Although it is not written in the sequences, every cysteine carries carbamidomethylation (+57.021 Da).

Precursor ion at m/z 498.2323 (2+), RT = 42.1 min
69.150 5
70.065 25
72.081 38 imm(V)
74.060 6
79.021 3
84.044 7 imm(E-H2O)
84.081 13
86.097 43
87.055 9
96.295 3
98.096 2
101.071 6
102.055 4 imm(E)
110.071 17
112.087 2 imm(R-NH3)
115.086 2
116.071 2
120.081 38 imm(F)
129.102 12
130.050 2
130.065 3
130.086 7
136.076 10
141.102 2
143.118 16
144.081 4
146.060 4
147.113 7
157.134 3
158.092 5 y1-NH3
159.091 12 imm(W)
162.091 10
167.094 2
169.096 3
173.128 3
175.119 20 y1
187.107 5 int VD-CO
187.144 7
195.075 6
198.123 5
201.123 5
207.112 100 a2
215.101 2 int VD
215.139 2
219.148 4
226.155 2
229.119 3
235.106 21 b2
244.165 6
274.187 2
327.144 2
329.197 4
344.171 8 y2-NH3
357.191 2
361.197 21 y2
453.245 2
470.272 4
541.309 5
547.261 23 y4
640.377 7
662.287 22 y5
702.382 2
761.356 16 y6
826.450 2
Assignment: SFVDGEWR [0.99]
PTMs: none; Elemental formula: C45H62N12O14; Bonds covered: 5 of 7; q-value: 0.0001; Protein match: Esterase YbfF (ybfF, P75736); Residues: 165-172; Taxon: Escherichia coli

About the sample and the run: Sampled organism(s): Escherichia coli. Protein cleavage by trypsin. Measured on Q Exactive (HCD).